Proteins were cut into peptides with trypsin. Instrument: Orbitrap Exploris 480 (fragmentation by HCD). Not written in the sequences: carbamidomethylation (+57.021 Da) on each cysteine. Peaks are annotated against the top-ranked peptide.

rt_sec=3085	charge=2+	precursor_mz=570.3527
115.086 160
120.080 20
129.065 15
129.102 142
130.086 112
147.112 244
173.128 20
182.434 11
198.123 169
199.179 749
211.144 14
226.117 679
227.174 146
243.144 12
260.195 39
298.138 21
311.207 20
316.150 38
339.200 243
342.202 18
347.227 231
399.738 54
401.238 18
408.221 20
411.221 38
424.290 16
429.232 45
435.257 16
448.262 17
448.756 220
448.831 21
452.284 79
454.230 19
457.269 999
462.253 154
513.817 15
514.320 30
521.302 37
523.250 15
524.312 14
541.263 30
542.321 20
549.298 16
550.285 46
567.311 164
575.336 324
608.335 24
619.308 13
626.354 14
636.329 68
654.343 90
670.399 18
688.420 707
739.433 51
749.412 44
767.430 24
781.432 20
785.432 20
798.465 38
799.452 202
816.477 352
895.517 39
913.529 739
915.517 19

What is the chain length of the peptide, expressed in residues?
Its length is 10 residues.

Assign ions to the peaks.
147.112 = y(1); 260.195 = y(2); 347.227 = y(3); 462.253 = y(4); 575.336 = y(5); 688.420 = y(6); 816.477 = y(7); 913.529 = y(8); 457.269 = y(8)^2; 227.174 = b(2); 452.284 = b(4); 129.102 = y(1)-H2O; 130.086 = y(1)-NH3; 798.465 = y(7)-H2O; 799.452 = y(7)-NH3; 399.738 = y(7)-H2O^2; 895.517 = y(8)-H2O; 448.262 = y(8)-H2O^2; 448.756 = y(8)-NH3^2; 435.257 = b(4)-NH3; 199.179 = a(2); 424.290 = a(4); 198.123 = int(PQ-CO); 211.144 = int(LP); 226.117 = int(PQ); 298.138 = int(LDS-H2O); 316.150 = int(LDS); 339.200 = int(LPQ); 342.202 = int(ILD); 429.232 = int(ILDS); 567.311 = int(PQILD); 654.343 = int(PQILDS)

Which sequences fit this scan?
{"LLPQILDSLK": "99%"}

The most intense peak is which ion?
m/z 457.269 is assigned as y(8)^2, that is, the last 8 residues (PQILDSLK), charge 2+.

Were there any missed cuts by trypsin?
There are none.